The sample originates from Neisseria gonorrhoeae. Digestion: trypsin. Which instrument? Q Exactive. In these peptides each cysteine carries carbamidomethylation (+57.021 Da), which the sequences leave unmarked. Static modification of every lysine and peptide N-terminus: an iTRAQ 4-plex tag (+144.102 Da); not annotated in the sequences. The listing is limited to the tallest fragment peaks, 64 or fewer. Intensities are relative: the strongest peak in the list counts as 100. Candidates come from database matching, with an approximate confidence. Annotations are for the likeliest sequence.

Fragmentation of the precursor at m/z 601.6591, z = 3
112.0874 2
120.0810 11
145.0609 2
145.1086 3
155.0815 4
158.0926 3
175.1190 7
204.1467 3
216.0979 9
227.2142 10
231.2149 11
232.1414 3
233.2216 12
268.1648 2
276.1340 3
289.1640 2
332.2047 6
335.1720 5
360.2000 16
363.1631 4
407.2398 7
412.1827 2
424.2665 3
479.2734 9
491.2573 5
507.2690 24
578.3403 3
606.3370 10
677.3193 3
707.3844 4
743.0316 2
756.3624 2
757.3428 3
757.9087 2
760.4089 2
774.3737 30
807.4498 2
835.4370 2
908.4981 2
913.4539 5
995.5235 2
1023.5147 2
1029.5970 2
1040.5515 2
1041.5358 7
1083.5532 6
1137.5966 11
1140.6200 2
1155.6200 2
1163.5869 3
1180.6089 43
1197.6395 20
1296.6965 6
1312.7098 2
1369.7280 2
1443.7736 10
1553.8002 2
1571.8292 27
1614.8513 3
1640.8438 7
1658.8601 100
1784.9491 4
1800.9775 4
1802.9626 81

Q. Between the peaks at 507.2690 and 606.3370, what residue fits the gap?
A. Peak-to-peak difference 99.0680; matches valine (V), residue mass 99.0684.

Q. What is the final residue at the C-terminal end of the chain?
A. Arginine, i.e. R.

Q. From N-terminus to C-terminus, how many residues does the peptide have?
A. The peptide is 16 residues long.

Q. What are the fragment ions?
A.
175.1190  y1 +R
491.2573  y4 +QTS
677.3193  y6 +GE
774.3737  y7 +P
1197.6395  y11
1296.6965  y12 +V
1443.7736  y13 +F
757.9087  y14^2 +A
1571.8292  y15 +G
232.1414  b1 +S
289.1640  b2 +G
360.2000  b3 +A
507.2690  b4 +F
606.3370  b5 +V
760.4089  b7 +PG
1029.5970  b9 +IR
1312.7098  b12 +PGE
158.0926  y1-17
756.3624  y7-18
757.3428  y7-17
913.4539  y8-17
1083.5532  y10-17
1180.6089  y11-17
204.1467  a1
332.2047  a3
479.2734  a4
578.3403  a5
1802.9626  precursor
155.0815  internal PG
268.1648  internal PGI
276.1340  internal GAF
412.1827  internal PGEQ
424.2665  internal PGIR
112.0874  R-17 immonium
120.0810  F immonium
145.1086  cleaved tag

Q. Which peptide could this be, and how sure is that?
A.
#1 SGAFVPGIRPGEQTSR (99%)

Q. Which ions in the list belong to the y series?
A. y1, y4, y6, y7, y11, y12, y13, y14 and y15.

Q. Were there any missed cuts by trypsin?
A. Zero.

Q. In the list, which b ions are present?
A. b1, b2, b3, b4, b5, b7, b9 and b12.